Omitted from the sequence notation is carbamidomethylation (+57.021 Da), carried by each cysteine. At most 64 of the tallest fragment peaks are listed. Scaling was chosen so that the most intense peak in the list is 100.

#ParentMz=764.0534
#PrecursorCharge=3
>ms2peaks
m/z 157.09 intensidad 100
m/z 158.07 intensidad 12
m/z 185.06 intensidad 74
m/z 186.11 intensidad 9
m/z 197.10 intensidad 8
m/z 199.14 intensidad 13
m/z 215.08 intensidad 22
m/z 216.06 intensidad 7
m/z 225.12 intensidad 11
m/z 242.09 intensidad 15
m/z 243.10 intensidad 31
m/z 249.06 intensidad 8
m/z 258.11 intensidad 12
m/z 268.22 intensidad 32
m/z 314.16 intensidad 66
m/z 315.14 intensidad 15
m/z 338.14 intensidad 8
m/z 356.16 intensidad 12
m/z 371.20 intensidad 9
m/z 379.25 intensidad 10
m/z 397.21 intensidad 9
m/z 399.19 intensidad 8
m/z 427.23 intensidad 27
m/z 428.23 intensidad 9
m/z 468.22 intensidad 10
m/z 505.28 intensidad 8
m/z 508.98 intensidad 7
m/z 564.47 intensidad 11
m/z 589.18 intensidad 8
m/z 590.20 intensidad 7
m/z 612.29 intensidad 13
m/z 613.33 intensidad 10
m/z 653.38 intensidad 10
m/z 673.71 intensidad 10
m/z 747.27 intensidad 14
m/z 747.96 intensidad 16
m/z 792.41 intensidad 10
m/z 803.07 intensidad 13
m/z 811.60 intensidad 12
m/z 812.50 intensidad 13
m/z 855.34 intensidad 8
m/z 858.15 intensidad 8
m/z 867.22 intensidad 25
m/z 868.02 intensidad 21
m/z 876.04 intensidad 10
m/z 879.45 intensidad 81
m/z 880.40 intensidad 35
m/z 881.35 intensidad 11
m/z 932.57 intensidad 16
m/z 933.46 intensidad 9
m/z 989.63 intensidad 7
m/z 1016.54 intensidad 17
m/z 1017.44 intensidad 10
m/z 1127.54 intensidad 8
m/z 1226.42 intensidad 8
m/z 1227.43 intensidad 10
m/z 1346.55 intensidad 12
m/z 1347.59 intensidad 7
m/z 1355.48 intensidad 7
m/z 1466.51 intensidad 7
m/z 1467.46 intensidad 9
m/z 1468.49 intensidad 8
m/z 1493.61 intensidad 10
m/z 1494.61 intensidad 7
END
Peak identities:
157.09 a2
879.45 y8
185.06 b2
314.16 b3
880.40 y8 iso1
268.22 y2
427.23 b4
1016.54 y9
932.57 y16^2
747.27 y13^2
803.07 y14-H2O^2
199.14 y3^2
1346.55 y12
876.04 y15^2
653.38 y6
673.71 y12^2
379.25 y3-H2O
1493.61 y13
1017.44 y9 iso1
468.22 y4
397.21 y3
428.23 b4 iso1
1127.54 y10-NH3
1347.59 y12 iso1
508.98 y9^2
1494.61 y13 iso1
Top hit: AIELLQEFSDQHPENAAEIK[Label:13C(6)15N(2)] (very strong, 99%)
Modifications: a heavy SILAC label on K20
Monoisotopic mass: 2289.1368 Da
Precursor mass error: +0.7 ppm
Matched intensity: 59%
Source protein: Signal recognition particle subunit SRP72 (SRP72, O76094)
Protein positions: 357-376
Organism: Homo sapiens
Observed mass: 2289.138 Da

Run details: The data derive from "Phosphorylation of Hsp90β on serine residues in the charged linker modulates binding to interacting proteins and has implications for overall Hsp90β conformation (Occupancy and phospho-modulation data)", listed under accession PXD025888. The sample material stems from Homo sapiens. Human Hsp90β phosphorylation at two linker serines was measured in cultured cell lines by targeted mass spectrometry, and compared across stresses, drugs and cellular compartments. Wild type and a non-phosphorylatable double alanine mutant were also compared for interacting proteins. MS instrument: Orbitrap Fusion. MS2 resolution: low (0.5 m/z tolerance).